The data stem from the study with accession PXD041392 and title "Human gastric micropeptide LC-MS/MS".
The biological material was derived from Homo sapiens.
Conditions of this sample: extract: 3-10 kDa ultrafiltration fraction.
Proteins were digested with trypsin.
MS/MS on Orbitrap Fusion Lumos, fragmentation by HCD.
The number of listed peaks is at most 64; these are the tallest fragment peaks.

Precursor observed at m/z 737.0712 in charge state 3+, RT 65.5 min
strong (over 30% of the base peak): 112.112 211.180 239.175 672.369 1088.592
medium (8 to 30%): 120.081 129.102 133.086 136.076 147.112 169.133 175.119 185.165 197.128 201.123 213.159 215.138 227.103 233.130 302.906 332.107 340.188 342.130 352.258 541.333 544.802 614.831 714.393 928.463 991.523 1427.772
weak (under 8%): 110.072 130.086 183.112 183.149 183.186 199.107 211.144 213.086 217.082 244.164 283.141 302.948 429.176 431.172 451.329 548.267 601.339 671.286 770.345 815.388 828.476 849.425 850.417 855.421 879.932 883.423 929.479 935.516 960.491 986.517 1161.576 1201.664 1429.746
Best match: [+26.0157]-VLIVSEDPELPYMRPPLSK (0.85)
Modifications: an acetaldehyde adduct on the N-terminus | Error: +2.4 ppm | Share of listed intensity explained: 68% | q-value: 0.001 | Source protein: Apoptosis-inducing factor 1, mitochondrial (AIFM1, O95831) | Taxon: Homo sapiens
Assigned peaks:
129.102  y1-H2O+
130.086  y1-NH3+
136.076  Imm-Y
147.112  y1+
183.112  internal LS-H2O
183.149  internal LP-CO
185.165  internal IV-CO
199.107  internal PE-CO
201.123  internal LS
211.144  internal LP
211.180  a2+
213.086  internal DP
213.159  internal IV
217.082  internal SE
227.103  internal PE
239.175  b2+
332.107  internal SED
340.188  internal PEL
342.130  internal EDP
352.258  b3+
451.329  b4+
541.333  y5+
544.802  y9++
548.267  internal PYMR
601.339  y10++
714.393  y12++
828.476  y7+
879.932  y15++
929.479  y16++
991.523  y8+
1088.592  y9+
1201.664  y10+
1427.772  y12+